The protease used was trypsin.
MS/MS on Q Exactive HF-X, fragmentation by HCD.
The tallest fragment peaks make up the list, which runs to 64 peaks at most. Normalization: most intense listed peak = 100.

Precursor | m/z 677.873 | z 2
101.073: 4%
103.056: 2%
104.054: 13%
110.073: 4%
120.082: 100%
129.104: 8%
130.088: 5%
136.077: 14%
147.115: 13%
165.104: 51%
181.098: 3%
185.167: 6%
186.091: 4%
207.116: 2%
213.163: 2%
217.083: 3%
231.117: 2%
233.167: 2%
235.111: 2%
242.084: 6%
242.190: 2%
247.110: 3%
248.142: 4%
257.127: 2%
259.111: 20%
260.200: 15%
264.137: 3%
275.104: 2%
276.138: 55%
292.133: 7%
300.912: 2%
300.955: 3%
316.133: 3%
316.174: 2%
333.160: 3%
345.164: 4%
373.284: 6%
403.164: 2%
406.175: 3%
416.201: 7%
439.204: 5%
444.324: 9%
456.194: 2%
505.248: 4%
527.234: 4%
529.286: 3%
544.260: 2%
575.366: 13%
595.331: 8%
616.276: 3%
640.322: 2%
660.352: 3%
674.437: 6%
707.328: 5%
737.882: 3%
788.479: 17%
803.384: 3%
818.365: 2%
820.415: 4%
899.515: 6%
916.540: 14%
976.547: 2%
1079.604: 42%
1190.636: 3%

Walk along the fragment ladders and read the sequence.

Precursor m/z = 677.873, charge = 2+, neutral mass = 1353.731 Da.

y fragments, read from the C-terminus, starting with one water and one proton (19.018):
y1 147.115: +128.097 = K
y2 260.200: +113.085 = L/I
y3 373.284: +113.084 = L/I
y4 444.324: +71.040 = A
y5 575.366: +131.042 = M
y6 674.437: +99.071 = V
y7 788.479: +114.042 = N
y8 916.540: +128.061 = Q
y9 1079.604: +163.064 = Y
Going from the last y ion to the whole peptide (MH+): 275.13 = possibly F + Q, or K + M(+15.99)

b fragments, read from the N-terminus, starting with one proton (1.007):
b2 276.138: +275.131 = possibly F + Q, or K + M(+15.99)
b3 439.204: +163.066 = Y

What the steps support is [gap 275.131]YQNVMALLK; they leave the rest open. L = Leu or Ile.

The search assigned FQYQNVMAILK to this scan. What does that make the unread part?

The gap of 275.131 is FQ, calculated 275.127.
Total: 1353.711 Da calculated, 1353.731 Da from the precursor.

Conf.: 99%
Annotated peaks:
- 101.07: Imm-Q
- 104.05: Imm-M
- 120.08: Imm-F
- 129.10: y1-H2O
- 130.09: y1-NH3
- 136.08: Imm-Y
- 147.12: y1
- 242.19: y2-H2O
- 248.14: a2
- 259.11: b2-NH3
- 260.20: y2
- 264.14: int(QY-CO)
- 276.14: b2
- 292.13: int(QY)
- 316.17: int(MAI)
- 345.16: int(NVM)
- 373.28: y3
- 406.18: int(YQN)
- 416.20: int(NVMA)
- 439.20: b3
- 444.32: y4
- 505.25: int(YQNV)
- 575.37: y5
- 674.44: y6
- 788.48: y7
- 899.52: y8-NH3
- 916.54: y8
- 1079.60: y9
- 1190.64: y10-NH3